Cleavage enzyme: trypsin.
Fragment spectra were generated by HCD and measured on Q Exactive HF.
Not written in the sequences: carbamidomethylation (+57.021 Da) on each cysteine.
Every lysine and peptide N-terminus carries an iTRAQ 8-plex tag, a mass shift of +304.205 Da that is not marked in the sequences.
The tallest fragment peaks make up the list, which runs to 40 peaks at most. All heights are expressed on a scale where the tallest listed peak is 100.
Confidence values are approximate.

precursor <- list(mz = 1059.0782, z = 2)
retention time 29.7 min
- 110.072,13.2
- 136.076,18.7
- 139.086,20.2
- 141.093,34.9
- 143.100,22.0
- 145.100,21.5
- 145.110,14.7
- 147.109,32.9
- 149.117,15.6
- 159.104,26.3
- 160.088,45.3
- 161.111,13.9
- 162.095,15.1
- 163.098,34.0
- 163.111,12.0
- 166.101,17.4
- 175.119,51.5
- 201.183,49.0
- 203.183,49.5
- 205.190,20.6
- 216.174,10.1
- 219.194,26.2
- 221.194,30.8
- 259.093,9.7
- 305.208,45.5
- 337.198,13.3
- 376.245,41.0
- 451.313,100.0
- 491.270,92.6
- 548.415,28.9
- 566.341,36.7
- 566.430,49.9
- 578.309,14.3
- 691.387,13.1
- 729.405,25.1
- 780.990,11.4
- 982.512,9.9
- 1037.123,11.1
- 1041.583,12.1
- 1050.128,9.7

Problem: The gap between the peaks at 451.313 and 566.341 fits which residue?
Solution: Observed difference: 115.028. Matching residue: asparagine (N) with deamidation. Residue mass: 115.027.

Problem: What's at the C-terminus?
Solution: Lysine, written K.

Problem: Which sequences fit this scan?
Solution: AN[Deamidated]SLISGAAQAVYN[Deamidated]K
Probability: 99%
Runners-up: nothing close

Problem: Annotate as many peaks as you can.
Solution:
- imm(Y), 136.076
- whole tag, 305.208
- b1, 376.245
- y1, 451.313
- b2, 491.270
- y2, 566.341
- b3, 578.309
- b4, 691.387
- y3, 729.405

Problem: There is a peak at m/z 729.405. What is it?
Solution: m/z 729.405 is identified as y3, representing the last 3 residues (YNK), charge 1+.

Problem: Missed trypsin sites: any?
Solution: None present.

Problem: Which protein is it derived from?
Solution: Phycocyanin alpha subunit (cpcA1, B0JHB6), residues 48 to 62.

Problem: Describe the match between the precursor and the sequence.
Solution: The calculated m/z comes out at 1059.0886, for an error of -9.8 ppm.